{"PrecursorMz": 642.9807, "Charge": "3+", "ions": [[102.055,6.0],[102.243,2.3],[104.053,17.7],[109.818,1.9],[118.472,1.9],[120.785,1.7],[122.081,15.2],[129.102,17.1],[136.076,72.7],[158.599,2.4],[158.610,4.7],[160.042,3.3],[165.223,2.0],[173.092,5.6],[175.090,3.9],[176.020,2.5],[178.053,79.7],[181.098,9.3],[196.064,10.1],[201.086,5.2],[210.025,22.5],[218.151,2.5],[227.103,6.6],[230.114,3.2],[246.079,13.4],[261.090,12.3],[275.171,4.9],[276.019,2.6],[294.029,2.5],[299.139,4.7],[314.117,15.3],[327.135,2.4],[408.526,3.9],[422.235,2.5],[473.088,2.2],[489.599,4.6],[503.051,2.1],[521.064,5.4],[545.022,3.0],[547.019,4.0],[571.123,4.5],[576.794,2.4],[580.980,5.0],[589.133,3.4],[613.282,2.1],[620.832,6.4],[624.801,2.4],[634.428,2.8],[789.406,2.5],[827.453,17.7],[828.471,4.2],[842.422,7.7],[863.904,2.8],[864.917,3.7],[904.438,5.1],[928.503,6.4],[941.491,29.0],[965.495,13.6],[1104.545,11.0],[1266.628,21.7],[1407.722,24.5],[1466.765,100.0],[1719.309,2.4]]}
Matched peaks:
ion	m/z
a1	102.06
imm. M	104.05
y1-18	129.10
imm. Y	136.08
a2	173.09
b2	201.09
y2	218.15
b3-18	314.12
y10(2+)	620.83
y13-18(2+)	789.41
y8	965.50
y12	1466.77
Top hit: EAMEPEFKTYQQQVAK 90%
Modified residues: none; Molecular formula: C85H131N21O28S; Calculated monoisotopic mass: 1925.9193 Da; Precursor error: +0.5 ppm; Matched intensity: 40%; Bond coverage: 5 of 15; Protein's organism: Escherichia coli

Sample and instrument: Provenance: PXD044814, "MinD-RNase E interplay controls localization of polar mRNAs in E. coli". Species sampled: Escherichia coli. Conditions of this sample: strain: chi1488 (minicell-producing); material: minicells (cell poles); extract: anti-GFP pull-down of MS2-GFP-bound RNA, on-bead tryptic digest. Digest: trypsin. Tandem mass spectra were obtained on Q Exactive Plus. These are deconvoluted peaks, so an ion of higher charge, the precursor included, can appear at its 1+ m/z.